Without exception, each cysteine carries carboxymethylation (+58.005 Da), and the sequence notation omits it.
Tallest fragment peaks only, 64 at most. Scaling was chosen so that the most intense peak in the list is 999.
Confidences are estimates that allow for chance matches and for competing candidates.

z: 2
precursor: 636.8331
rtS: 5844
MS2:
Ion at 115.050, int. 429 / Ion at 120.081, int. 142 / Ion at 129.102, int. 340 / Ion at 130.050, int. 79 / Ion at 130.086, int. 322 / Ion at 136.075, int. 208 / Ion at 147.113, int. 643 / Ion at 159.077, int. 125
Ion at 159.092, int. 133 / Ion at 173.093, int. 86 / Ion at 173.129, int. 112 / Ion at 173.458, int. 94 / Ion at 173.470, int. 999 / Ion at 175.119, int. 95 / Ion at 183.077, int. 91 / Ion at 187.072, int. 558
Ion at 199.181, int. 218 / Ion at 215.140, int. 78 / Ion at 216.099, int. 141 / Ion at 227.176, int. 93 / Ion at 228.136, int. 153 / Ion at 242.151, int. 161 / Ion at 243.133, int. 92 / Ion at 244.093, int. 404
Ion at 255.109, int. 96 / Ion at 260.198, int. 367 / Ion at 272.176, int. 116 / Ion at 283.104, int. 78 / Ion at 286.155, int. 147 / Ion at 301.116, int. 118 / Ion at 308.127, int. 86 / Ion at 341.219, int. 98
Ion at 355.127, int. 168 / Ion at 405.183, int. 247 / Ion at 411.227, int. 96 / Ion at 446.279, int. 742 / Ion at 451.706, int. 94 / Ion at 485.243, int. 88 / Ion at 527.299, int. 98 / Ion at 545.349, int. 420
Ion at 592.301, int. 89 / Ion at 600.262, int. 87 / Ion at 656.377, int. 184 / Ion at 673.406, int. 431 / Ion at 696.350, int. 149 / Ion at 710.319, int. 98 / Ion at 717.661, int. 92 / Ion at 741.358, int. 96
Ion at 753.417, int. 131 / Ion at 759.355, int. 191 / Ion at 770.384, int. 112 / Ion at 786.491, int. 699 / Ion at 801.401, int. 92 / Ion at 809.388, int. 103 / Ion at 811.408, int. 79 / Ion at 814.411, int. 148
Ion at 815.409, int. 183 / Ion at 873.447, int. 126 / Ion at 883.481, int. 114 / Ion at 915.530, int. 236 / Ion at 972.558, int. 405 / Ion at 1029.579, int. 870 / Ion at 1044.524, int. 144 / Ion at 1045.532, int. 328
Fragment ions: 147.11 [y1] | 260.20 [y2] | 446.28 [y3] | 545.35 [y4] | 673.41 [y5] | 786.49 [y6] | 915.53 [y7] | 972.56 [y8] | 1029.58 [y9] | 115.05 [b2] | 244.09 [b3] | 301.12 [b4] | 600.26 [b7] | 129.10 [y1-H2O] | 130.09 [y1-NH3] | 656.38 [y5-NH3] | 283.10 [b4-H2O] | 710.32 [b8-H2O] | 809.39 [b9-H2O] | 216.10 [a3] | 159.08 [int. GE-CO] | 187.07 [int. GE] | 215.14 [int. EL-CO] | 228.14 [int. QV] | 242.15 [int. LQ] | 243.13 [int. EL] | 286.16 [int. VW] | 341.22 [int. LQV] | 527.30 [int. LQVW] | 159.09 [imm. W]
Assignment: GGEGGELQVWIK
ID confidence: 99%
PTMs: none
Elemental formula: C57H89N15O18
Monoisotopic mass: 1271.6510 Da
Matched intensity: 62%
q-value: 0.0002
Protein: Synaptotagmin-like protein 4 (SYTL4, Q96C24)
Organism: Homo sapiens
Precursor neutral mass: 1271.652 Da
Residues whose order the peaks leave open: none

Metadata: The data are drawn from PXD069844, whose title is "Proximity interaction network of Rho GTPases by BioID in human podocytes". The specimen is from Homo sapiens. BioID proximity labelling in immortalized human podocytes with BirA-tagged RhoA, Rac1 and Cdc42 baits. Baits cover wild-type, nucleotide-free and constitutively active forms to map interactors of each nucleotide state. Sample details: material: immortalized podocytes, streptavidin pulldown; treatment: BioID bait Rac1; genotype: nucleotide-free mutant. The digestion used trypsin. The instrument was Orbitrap Fusion.